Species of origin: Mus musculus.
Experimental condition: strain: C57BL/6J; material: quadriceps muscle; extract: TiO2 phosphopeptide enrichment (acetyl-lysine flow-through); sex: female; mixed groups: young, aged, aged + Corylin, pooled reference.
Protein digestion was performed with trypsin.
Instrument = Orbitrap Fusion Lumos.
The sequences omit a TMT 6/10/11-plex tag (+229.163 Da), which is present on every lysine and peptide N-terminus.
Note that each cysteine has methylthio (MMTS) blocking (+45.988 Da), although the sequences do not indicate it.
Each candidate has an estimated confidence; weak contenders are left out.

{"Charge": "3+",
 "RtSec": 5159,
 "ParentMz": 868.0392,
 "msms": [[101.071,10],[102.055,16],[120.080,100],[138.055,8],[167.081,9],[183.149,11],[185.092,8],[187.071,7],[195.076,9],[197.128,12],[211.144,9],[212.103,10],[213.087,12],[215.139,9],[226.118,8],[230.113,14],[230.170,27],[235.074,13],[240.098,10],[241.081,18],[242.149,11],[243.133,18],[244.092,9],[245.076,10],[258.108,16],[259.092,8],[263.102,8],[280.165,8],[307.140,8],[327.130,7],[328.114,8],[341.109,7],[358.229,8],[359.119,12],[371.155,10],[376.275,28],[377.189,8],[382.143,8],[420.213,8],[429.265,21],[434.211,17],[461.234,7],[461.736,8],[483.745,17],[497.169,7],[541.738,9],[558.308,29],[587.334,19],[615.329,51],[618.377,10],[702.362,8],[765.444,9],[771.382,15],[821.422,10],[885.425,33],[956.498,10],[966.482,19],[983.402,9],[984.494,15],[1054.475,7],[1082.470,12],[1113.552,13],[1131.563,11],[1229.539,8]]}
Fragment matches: 358.229 (b2 +AG), 429.265 (b3 +A), 558.308 (b4 +E), 615.329 (b5 +G), 702.362 (b6 +S), 983.402 (b8 +S[+79.9663]N), 1082.470 (b9 +V), 1229.539 (b10 +F), 771.382 (b7-H3PO4), 885.425 (b8-H3PO4), 984.494 (b9-H3PO4), 1131.563 (b10-H3PO4), 587.334 (a5), 1054.475 (a9), 240.098 (internal-GAE-H2O), 258.108 (internal-GAE), 101.071 (immonium Q), 102.055 (immonium E), 120.080 (immonium F), 230.170 (cleaved tag)
Suggested sequence: AGAEGSS[+79.9663]NVFSMFDQTQIQEF
Estimated confidence: 0.85
Other possibilities: another sequence or form 0.15
Modified residues: phosphorylation on S7; Elemental formula: C107[13C]4H166N26[15N]O41PS; Precursor error: -13.0 ppm; Intensity explained: 47%; From protein: Myosin regulatory light chain 11 (Myl11, P97457)